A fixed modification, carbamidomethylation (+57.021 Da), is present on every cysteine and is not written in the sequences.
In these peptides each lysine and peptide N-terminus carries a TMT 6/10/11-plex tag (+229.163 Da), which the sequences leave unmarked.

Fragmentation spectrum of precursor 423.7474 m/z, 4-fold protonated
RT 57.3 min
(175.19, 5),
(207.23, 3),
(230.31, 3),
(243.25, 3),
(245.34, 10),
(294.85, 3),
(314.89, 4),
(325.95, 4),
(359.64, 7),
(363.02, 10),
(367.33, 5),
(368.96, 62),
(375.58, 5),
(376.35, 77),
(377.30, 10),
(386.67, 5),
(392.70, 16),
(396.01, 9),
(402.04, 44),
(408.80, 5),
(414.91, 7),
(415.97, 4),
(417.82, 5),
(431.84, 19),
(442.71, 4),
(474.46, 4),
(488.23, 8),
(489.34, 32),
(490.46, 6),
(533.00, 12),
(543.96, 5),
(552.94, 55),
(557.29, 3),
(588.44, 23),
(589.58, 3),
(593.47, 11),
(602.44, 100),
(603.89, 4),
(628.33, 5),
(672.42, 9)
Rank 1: HTCPHIEVIK (prob. 0.99)
Elemental formula: C70[13C]8H128N18[15N]2O19S
Precursor mass error: +0.6 ppm
Matched intensity: 81%
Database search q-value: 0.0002
Source protein: 6-deoxyerythronolide-B synthase EryA1 (PAPYR_2110, A0ABQ8UUU9)
Protein positions: 4466-4475
Taxon: Paratrimastix pyriformis
Measured neutral mass: 1690.960 Da
Annotation: 602.44 b8++ | 376.35 y1 | 368.96 b7+++ | 552.94 b7++ | 402.04 b8+++ | 489.34 y2 | 588.44 y3 | 431.84 b5++ | 533.00 y7++ | 593.47 b8-H2O++ | 363.02 b4++ or b7-H2O+++ | 377.30 y1 isotope | 245.34 y2++ | 488.23 b6++ | 490.46 y2 isotope | 367.33 b1 | 628.33 b3 | 589.58 y3 isotope

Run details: Sample: Paratrimastix pyriformis. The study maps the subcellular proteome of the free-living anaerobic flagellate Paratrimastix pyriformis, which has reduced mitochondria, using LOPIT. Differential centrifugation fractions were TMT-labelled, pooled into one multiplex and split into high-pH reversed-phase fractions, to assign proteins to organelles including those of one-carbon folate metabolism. Enzyme used for proteolysis: trypsin. How were the spectra acquired? On Orbitrap Fusion, using CID. Fragment tolerance: 0.5 m/z.